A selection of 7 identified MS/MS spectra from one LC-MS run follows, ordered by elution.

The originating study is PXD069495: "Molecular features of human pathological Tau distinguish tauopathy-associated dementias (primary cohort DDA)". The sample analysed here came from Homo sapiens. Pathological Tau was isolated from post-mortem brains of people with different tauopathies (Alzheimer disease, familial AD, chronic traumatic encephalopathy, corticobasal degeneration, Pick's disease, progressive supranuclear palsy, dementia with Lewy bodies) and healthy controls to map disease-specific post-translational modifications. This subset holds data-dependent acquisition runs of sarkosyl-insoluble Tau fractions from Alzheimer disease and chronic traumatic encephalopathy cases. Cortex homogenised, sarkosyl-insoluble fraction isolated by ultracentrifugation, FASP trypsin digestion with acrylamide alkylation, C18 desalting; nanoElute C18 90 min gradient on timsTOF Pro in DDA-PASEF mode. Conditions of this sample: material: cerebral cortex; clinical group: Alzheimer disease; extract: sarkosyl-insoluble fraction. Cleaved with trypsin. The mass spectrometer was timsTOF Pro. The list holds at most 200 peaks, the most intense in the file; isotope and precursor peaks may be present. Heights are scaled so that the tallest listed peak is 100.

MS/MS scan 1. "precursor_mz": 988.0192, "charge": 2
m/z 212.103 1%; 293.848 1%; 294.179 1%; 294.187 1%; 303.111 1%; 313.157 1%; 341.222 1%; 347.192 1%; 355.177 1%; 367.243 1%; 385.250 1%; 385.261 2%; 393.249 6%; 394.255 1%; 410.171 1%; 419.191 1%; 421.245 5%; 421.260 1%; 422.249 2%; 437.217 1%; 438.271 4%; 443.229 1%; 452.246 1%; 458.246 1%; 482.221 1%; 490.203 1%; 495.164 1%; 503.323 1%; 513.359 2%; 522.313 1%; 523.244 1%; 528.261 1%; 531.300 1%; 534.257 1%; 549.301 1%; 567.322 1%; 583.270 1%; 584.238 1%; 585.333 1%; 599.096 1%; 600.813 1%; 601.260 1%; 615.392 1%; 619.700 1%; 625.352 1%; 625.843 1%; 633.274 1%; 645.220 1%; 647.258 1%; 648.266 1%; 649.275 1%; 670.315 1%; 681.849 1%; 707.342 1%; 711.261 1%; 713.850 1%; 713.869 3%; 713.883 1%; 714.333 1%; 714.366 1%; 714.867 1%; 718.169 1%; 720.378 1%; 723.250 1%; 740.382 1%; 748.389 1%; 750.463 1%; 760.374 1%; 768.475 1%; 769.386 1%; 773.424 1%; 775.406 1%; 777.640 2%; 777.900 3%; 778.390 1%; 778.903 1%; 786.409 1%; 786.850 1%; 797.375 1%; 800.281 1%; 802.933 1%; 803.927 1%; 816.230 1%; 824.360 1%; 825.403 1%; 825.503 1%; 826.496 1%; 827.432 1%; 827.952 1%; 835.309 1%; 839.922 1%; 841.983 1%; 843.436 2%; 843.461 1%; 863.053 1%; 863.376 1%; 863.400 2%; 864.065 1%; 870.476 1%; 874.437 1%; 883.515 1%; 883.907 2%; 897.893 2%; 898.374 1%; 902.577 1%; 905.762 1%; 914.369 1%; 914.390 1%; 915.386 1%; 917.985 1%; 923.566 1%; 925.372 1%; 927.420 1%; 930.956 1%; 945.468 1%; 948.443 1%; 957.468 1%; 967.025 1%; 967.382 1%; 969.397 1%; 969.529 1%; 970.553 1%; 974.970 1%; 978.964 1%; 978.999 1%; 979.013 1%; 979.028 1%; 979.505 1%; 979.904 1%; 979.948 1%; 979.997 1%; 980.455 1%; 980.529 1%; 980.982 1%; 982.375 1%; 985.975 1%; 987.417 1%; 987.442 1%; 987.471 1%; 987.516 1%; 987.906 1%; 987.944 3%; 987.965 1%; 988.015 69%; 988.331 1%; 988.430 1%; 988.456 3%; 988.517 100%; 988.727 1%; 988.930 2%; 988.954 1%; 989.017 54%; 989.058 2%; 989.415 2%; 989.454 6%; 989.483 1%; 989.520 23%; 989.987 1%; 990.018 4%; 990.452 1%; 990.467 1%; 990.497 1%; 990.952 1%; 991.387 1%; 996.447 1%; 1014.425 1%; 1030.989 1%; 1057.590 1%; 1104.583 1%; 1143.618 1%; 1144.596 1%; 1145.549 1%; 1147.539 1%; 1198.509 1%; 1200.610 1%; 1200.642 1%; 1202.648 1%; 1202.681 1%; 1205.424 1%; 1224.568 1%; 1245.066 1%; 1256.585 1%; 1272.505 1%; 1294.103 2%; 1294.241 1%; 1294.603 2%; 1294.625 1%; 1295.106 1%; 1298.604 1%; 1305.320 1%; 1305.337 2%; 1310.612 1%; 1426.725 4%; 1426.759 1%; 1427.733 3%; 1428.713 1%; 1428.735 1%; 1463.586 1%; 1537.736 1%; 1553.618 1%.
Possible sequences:
  [-17.0265]-QPLVQPEGSSSGGPGTKPLR | highly likely, 90%
Peak identities:
- 385.26: y3
- 513.36: y4
- 768.48: y7
- 825.50: y8
- 969.53: y10
- 1143.62: y12
- 1200.64: y13
- 600.81: y13^2
- 1426.73: y15
- 713.87: y15^2
- 777.90: y16^2
- 827.43: y17^2
- 421.25: b4
- 549.30: b5
- 775.41: b7
- 367.24: y3-H2O
- 750.46: y7-H2O
- 1537.74: y16-NH3
- 769.39: y16-NH3^2
- 531.30: b5-H2O
- 294.18: a3
- 393.25: a4
- 979.01: precursor-H2O^2
- 988.02: precursor^2
- 212.10: int GGP
- 438.27: int PLVQ
- 394.26: a4 M+1
- 422.25: b4 M+1
- 714.37: y15^2 M+1
- 1427.73: y15 M+1
- 1428.74: y15 M+2

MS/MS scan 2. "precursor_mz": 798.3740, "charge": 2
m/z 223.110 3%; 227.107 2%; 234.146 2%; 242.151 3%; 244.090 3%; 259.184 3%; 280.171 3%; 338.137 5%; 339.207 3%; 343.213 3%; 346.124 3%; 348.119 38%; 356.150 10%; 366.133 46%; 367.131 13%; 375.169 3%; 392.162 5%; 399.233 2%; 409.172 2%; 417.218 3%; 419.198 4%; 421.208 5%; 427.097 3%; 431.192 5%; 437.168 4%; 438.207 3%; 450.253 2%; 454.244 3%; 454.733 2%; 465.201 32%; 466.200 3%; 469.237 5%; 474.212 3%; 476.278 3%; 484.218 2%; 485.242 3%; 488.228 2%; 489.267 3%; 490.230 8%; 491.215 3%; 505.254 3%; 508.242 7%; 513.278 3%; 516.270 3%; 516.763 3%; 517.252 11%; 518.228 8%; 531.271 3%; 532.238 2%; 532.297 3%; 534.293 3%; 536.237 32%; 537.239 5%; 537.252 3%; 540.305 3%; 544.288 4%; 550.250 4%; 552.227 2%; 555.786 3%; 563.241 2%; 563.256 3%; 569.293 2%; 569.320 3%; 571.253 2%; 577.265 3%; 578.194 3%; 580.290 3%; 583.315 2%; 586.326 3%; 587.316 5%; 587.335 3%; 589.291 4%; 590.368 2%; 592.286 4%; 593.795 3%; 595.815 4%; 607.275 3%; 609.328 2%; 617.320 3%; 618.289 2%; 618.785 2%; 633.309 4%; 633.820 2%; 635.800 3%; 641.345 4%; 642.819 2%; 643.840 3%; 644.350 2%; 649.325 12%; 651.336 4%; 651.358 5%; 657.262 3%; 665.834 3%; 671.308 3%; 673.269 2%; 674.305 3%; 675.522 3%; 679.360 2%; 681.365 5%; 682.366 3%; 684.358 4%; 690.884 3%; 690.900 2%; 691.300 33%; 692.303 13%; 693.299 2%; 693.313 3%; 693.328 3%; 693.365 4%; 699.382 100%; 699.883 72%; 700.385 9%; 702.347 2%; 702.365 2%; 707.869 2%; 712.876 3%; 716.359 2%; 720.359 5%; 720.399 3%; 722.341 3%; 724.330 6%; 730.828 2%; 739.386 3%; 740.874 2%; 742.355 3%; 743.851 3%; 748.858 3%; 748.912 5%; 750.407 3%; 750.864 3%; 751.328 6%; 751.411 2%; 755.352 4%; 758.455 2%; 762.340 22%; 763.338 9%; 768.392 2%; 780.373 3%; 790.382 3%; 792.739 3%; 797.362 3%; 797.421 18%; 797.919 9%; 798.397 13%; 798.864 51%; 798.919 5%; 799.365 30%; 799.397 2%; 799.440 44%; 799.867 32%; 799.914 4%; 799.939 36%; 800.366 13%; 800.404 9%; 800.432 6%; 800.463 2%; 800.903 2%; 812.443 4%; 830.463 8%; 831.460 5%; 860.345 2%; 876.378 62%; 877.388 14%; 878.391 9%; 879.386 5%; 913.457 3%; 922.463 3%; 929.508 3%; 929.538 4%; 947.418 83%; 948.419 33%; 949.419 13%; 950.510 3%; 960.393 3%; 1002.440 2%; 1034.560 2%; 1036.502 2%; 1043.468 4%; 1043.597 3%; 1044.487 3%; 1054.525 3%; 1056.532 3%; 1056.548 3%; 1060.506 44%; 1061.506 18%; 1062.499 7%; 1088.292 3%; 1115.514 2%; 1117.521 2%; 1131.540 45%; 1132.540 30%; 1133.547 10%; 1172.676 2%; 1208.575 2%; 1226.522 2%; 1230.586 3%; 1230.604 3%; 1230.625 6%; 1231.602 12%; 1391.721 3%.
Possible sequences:
  DSYVAIANAC[+71.0371]C[+71.0371]APR | almost certain, 99%
Peak identities:
- 343.21: y3
- 517.25: y4
- 691.30: y5
- 762.34: y6
- 876.38: y7
- 947.42: y8
- 474.21: y8^2
- 1060.51: y9
- 1131.54: y10
- 1230.60: y11
- 366.13: b3
- 465.20: b4
- 536.24: b5
- 649.33: b6
- 720.36: b7
- 1043.47: y9-NH3
- 348.12: b3-H2O
- 518.23: b5-H2O
- 702.35: b7-H2O
- 338.14: a3
- 508.24: a5
- 421.21: int SYVA
- 466.20: b4 M+1
- 537.24: b5 M+1
- 692.30: y5 M+1
- 693.31: y5 M+2
- 763.34: y6 M+1
- 877.39: y7 M+1
- 878.39: y7 M+2
- 948.42: y8 M+1
- 949.42: y8 M+2
- 1061.51: y9 M+1
- 1132.54: y10 M+1
- 1133.55: y10 M+2

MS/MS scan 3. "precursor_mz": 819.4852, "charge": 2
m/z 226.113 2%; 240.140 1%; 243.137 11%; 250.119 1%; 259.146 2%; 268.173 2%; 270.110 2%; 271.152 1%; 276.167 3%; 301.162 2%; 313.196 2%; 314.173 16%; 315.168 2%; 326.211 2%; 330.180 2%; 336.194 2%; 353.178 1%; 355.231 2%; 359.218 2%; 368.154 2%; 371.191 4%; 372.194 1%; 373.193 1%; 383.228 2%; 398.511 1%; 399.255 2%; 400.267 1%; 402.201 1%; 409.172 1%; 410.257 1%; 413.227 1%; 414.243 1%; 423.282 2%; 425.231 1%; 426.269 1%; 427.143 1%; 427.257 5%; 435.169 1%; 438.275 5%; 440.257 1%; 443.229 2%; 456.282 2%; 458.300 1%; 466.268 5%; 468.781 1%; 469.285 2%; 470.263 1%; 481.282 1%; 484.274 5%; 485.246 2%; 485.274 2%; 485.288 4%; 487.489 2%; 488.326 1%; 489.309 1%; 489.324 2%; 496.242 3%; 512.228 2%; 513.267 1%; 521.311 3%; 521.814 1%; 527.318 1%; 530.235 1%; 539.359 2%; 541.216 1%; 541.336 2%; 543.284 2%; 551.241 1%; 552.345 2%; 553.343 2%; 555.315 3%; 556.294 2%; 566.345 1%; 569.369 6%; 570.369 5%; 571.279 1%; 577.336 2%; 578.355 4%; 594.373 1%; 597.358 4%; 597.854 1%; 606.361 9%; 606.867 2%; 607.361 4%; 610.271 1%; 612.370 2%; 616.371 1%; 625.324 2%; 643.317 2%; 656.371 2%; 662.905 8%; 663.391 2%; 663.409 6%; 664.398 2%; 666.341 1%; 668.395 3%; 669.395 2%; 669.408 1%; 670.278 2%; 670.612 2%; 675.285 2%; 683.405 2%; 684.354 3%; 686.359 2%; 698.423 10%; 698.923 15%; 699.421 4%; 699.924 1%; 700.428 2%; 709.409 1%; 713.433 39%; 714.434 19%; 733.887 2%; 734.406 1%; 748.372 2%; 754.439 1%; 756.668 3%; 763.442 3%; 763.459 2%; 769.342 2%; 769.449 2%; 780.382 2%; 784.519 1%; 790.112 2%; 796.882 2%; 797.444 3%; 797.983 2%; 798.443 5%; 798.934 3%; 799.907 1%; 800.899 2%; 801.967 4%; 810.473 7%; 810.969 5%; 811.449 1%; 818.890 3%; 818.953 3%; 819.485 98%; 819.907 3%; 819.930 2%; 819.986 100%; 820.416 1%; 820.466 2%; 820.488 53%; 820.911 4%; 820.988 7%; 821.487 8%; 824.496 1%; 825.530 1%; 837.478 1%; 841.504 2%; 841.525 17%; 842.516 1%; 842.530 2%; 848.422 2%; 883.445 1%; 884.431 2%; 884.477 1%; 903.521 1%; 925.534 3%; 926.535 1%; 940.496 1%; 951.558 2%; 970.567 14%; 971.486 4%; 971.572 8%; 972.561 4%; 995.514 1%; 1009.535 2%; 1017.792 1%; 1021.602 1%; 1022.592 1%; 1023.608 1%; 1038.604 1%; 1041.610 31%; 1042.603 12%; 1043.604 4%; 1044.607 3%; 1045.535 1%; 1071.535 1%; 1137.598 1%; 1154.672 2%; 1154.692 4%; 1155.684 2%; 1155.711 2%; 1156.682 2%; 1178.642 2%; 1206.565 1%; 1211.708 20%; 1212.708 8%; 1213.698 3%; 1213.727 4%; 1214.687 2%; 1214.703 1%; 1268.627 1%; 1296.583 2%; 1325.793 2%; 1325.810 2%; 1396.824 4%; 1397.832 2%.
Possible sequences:
  EALLQELQLIIAQR | highly likely, 85%
Peak identities:
- 841.53: y7
- 1211.71: y10
- 606.36: y10^2
- 662.91: y11^2
- 314.17: b3
- 427.26: b4
- 555.32: b5
- 684.35: b6
- 797.44: b7
- 824.50: y7-NH3
- 597.36: y10-H2O^2
- 666.34: b6-H2O
- 527.32: a5
- 769.45: a7
- 810.47: precursor-H2O^2
- 819.49: precursor^2
- 371.19: int LQE
- 426.27: int ALLQ
- 372.19: int LQE M+1
- 597.85: y10-H2O^2 M+1
- 606.87: y10^2 M+1
- 663.41: y11^2 M+1
- 810.97: precursor-H2O^2 M+1
- 819.99: precursor^2 M+1
- 820.49: precursor^2 M+2
- 820.99: precursor^2 M+3
- 842.53: y7 M+1
- 1212.71: y10 M+1

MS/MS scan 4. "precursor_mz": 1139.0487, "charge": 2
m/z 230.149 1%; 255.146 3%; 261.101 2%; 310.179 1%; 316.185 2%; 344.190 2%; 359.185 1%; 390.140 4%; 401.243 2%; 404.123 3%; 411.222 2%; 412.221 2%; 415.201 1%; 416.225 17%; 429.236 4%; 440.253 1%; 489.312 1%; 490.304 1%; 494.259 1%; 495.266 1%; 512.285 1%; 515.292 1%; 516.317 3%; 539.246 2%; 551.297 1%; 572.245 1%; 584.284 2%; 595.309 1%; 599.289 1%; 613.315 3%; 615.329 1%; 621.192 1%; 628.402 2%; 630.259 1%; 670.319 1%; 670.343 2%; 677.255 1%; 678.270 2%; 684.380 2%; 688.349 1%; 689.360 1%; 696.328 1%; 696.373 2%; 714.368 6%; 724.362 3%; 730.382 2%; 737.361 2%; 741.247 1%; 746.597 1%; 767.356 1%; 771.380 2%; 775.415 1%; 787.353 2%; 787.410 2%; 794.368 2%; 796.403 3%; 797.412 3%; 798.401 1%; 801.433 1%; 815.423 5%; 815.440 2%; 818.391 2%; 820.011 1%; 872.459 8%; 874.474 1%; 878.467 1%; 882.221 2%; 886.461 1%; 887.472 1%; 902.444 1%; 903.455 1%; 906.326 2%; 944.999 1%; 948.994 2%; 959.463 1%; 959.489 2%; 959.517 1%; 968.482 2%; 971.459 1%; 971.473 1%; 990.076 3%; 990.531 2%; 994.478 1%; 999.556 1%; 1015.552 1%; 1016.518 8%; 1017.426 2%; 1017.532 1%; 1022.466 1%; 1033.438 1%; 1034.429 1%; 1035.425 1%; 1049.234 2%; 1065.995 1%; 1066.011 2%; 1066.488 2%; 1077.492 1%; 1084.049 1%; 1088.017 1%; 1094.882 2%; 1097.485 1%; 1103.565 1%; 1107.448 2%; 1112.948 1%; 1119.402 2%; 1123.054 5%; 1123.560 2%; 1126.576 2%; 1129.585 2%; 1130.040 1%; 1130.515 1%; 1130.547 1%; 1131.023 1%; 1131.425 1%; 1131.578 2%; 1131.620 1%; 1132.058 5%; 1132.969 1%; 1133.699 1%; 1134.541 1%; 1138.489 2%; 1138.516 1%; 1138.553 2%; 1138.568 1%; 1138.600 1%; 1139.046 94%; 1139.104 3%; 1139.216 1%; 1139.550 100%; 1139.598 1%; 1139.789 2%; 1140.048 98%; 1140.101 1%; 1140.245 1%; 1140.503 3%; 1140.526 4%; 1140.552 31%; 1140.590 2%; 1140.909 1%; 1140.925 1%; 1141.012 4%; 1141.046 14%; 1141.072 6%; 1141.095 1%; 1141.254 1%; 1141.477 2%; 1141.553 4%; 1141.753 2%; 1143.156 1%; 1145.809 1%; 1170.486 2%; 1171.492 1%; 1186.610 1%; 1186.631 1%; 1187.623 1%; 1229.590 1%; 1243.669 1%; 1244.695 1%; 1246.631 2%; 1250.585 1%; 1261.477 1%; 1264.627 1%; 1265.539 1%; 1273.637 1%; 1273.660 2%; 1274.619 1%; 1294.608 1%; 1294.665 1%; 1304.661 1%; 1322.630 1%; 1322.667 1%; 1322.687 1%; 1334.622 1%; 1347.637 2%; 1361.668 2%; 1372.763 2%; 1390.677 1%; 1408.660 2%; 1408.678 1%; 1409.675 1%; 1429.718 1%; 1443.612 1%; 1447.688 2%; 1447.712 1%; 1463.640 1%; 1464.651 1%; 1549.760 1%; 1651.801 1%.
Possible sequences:
  MEEIC[+71.0371]GGDKPFLAPNDLQTK | highly likely, 90%
Peak identities:
- 489.31: y4
- 815.42: y7
- 886.46: y8
- 999.56: y9
- 1243.67: y11
- 390.14: b3
- 906.33: b8
- 1034.43: b9
- 696.33: b12^2
- 1066.01: b19^2
- 230.15: y2-H2O
- 797.41: y7-H2O
- 798.40: y7-NH3
- 1129.59: y10-NH3
- 1017.43: b9-NH3
- 771.38: b14-H2O^2
- 1130.04: precursor-H2O^2
- 1130.52: precursor-NH3^2
- 887.47: y8 M+1
- 1035.43: b9 M+1
- 1130.55: precursor-H2O^2 M+1
- 1131.02: precursor-NH3^2 M+1

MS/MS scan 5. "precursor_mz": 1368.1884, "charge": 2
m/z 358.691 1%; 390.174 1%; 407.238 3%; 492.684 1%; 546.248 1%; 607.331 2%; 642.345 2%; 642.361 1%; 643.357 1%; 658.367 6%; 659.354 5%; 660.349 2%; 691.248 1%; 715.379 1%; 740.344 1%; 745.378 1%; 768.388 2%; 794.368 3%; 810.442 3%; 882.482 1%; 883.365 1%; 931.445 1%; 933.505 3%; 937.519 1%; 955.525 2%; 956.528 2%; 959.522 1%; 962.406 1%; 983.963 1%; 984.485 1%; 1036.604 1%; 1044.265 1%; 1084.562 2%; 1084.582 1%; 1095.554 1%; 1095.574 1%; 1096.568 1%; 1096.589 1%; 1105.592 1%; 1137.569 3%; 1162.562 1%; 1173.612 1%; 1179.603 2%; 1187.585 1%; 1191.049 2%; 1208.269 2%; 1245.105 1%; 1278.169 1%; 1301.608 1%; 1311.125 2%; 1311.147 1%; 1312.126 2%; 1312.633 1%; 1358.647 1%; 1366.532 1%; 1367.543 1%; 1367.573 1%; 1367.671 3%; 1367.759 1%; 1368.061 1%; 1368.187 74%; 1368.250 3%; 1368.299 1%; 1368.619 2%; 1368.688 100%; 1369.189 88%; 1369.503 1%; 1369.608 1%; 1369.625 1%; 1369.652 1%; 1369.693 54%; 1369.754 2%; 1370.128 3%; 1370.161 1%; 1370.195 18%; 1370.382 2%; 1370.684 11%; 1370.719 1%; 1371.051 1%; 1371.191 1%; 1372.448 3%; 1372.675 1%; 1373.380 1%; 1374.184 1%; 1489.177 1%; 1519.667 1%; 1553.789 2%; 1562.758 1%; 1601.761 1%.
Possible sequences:
  LPSSSGLPAADVSPATAEEPLSPSTPTR | highly likely, 90%
Peak identities:
- 658.37: y6
- 745.38: y7
- 955.53: y9
- 1084.56: y10
- 1553.79: y15
- 642.35: b7
- 810.44: b9
- 1095.57: b12
- 937.52: y9-H2O
- 768.39: y15-H2O^2
- 1095.55: y22-NH3^2
- 956.53: y9 M+1

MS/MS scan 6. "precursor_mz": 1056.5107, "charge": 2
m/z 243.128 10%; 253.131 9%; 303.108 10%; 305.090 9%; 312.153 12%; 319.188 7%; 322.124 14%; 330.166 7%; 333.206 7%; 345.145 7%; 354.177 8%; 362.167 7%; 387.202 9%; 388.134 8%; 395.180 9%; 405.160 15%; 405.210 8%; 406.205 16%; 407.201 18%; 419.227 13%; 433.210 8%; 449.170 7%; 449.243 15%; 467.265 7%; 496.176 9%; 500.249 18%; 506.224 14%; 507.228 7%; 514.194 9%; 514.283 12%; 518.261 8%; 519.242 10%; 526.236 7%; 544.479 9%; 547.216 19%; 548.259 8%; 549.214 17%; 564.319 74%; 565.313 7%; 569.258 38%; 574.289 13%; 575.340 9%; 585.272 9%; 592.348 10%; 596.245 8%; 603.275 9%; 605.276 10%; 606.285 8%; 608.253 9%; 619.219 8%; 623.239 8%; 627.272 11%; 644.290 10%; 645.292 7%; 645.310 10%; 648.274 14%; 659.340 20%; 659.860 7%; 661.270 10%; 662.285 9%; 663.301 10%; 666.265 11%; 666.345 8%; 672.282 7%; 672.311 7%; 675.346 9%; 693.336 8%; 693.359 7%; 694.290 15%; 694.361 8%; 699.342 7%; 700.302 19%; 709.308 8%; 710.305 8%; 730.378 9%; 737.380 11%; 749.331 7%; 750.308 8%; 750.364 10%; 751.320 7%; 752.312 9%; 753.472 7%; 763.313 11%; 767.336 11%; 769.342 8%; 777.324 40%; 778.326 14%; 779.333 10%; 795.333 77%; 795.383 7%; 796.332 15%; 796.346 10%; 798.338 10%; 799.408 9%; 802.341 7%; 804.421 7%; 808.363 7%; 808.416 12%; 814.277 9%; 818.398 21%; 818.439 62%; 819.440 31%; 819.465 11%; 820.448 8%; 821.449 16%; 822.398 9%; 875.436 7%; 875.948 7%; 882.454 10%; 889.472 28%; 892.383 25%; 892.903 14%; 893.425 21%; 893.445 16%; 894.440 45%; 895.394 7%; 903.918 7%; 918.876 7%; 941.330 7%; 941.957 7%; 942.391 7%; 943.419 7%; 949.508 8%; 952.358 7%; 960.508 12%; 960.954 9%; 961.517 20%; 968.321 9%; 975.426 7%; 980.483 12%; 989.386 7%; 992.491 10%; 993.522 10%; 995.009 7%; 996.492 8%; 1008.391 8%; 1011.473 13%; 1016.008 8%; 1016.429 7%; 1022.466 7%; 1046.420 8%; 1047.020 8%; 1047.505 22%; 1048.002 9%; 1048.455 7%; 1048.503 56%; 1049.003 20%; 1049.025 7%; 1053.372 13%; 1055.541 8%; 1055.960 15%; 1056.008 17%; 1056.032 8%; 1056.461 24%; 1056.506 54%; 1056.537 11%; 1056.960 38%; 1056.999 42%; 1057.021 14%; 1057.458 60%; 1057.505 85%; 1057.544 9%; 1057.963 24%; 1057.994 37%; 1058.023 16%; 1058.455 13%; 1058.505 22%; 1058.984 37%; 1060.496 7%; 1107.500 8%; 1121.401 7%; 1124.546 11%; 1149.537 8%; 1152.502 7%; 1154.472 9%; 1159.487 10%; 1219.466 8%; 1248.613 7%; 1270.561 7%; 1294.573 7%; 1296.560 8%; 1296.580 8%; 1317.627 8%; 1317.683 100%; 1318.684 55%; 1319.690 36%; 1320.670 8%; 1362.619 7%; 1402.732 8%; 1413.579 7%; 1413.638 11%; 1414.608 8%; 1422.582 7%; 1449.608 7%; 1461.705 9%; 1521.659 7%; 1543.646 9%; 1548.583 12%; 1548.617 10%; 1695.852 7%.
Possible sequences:
  LDTFC[+71.0371]GSPPYAAPELFQGK | highly likely, 90%
Peak identities:
- 592.35: y5
- 818.44: y7
- 889.47: y8
- 960.51: y9
- 1317.68: y12
- 659.34: y12^2
- 1461.71: y14
- 818.40: y15^2
- 330.17: b3
- 795.33: b7
- 892.38: b8
- 1152.50: b10
- 1294.57: b12
- 694.36: y13-NH3^2
- 312.15: b3-H2O
- 777.32: b7-H2O
- 767.34: a7
- 1047.51: precursor-H2O^2
- 1056.51: precursor^2
- 500.25: int PPYAA
- 518.26: int ELFQ
- 778.33: b7-H2O M+1
- 779.33: b7-H2O M+2
- 796.33: b7 M+1
- 819.44: y7 M+1
- 820.45: y7 M+2
- 1048.00: precursor-H2O^2 M+1
- 1057.00: precursor^2 M+1
- 1057.51: precursor^2 M+2
- 1318.68: y12 M+1
- 1319.69: y12 M+2

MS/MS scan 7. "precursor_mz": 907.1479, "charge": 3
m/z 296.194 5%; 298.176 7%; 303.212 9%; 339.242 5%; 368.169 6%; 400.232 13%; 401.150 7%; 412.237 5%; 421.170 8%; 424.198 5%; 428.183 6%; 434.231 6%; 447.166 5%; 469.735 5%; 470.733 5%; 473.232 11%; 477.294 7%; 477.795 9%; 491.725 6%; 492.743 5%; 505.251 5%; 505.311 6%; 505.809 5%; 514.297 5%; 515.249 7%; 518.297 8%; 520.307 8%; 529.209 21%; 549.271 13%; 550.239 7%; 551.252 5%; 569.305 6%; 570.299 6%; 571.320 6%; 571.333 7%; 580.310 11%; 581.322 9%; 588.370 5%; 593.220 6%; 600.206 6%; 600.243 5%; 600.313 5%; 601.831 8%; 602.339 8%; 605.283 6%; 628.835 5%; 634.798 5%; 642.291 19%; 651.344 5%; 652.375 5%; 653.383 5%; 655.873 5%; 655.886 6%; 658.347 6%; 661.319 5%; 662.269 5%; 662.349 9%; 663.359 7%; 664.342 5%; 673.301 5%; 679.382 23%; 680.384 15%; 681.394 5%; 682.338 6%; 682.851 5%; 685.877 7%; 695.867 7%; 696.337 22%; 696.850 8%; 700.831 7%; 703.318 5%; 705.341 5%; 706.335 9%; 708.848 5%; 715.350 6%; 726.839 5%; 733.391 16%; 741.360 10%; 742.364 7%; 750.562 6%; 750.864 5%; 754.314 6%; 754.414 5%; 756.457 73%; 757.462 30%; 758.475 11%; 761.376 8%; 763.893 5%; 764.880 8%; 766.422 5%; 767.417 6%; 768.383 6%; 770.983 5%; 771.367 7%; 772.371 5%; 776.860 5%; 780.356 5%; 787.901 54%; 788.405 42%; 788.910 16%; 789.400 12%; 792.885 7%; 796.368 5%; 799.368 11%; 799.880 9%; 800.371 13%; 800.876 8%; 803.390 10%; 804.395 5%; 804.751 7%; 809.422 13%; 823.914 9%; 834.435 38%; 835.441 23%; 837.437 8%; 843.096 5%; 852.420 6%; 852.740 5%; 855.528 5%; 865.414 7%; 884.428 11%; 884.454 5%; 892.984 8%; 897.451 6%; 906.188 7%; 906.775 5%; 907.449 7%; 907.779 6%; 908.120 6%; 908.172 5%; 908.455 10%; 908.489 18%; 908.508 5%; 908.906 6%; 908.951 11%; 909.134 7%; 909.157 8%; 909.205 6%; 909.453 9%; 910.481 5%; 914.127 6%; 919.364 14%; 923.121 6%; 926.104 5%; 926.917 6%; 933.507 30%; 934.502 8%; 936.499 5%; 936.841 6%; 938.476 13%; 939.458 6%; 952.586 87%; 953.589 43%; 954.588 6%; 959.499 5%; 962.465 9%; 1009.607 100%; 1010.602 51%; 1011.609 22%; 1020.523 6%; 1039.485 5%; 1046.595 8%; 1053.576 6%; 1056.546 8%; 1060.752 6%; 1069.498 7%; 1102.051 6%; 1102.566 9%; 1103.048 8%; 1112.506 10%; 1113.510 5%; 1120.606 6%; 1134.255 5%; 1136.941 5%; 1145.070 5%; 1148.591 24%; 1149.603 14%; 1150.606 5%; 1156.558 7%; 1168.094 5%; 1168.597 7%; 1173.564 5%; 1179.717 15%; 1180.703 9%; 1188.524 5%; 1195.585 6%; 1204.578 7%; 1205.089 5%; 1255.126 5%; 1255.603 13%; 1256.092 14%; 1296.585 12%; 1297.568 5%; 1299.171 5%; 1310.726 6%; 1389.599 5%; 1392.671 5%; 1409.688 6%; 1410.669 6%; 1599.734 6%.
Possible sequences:
  IVGYFVSGC[+71.0371]DPSIMGIGPVPAISGALK | highly likely, 90%
Peak identities:
- 588.37: y6
- 756.46: y8
- 855.53: y9
- 952.59: y10
- 1009.61: y11
- 505.31: y11^2
- 1179.72: y13
- 1310.73: y14
- 655.89: y14^2
- 580.31: b5
- 679.38: b6
- 766.42: b7
- 1112.51: b10
- 1296.59: b12
- 1409.69: b13
- 298.18: int PSI
- 505.81: y11^2 M+1
- 680.38: b6 M+1
- 757.46: y8 M+1
- 953.59: y10 M+1
- 954.59: y10 M+2
- 1010.60: y11 M+1
- 1011.61: y11 M+2
- 1113.51: b10 M+1
Further peaks fit a co-eluting peptide: YLLQYQEPIPC[+71.0371]EQLVTALC[+71.0371]DIK, charge 3, m/z 908.13; its peaks: b4 518.30, y4 549.27, y6 733.39, b6 809.42, y7 834.44, y8 933.51, y9 1046.60